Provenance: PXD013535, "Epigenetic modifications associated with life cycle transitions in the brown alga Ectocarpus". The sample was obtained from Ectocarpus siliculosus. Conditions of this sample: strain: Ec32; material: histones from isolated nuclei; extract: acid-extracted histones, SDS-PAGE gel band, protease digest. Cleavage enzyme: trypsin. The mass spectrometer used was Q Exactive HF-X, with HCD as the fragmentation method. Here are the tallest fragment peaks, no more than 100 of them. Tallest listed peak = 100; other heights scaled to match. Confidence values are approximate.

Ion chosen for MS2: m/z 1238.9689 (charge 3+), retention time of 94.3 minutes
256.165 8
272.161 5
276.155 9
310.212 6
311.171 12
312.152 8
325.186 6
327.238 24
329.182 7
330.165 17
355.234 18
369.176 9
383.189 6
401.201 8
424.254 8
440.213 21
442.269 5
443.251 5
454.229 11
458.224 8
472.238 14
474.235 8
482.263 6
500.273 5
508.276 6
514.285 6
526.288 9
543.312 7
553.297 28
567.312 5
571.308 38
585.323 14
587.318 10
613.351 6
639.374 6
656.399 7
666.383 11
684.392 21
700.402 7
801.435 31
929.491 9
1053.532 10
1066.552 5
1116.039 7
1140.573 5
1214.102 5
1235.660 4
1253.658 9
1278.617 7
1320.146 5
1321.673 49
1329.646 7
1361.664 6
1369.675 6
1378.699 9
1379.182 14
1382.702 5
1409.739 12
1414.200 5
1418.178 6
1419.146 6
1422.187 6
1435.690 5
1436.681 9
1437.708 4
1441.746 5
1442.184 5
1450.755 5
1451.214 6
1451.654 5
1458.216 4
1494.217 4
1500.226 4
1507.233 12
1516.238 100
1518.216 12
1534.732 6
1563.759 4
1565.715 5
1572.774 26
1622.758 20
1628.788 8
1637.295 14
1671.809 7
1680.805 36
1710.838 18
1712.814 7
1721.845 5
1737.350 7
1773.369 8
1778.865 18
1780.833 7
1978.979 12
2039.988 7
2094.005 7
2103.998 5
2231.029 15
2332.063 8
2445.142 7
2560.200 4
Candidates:
- VAALSELPVNYILTHDSIGVGEDGPTHQPVETVSGL 0.99
Chemical formula: C164H260N42O56; Precursor mass error: +1.6 ppm; Share of listed intensity explained: 68%; Backbone bonds with an ion: 21 of 35; Measured neutral mass: 3713.885 Da; Stretches of unproven order: V1-A3, P8-V9, N10-I12, S17-I18, G24-T26, P29-V33, S34-L36
Marked peaks:
256.165	int AAL
272.161	int ALS
276.155	y3
310.212	int LPV
311.171	int PVN
312.152	int LSE-H2O
325.186	int QPV
327.238	a4
330.165	int LSE
355.234	b4
401.201	int ALSE
424.254	b5-H2O
442.269	b5
443.251	int LSEL
454.229	int QPVE
474.235	int PVNY
526.288	int PVETV
543.312	a6
553.297	b6-H2O
571.308	b6
587.318	int PVNYI
656.399	a7
666.383	b7-H2O
684.392	b7
700.402	int PVNYIL
801.435	y8
929.491	y9
1066.552	y10
1116.039	y22++
1140.573	b11-NH3
1214.102	y24-H2O++
1253.658	b12-NH3
1321.673	y13
1418.178	y27++
1436.681	y14
1507.233	y29-H2O++
1516.238	y29++
1565.715	y15
1572.774	y30++
1622.758	y16
1628.788	y31-NH3++
1637.295	y31++
1671.809	y32-H2O++
1680.805	y32++
1721.845	y17
1737.350	y33++
1778.865	y18
1978.979	y20
2094.005	y21
2231.029	y22
2332.063	y23
2445.142	y24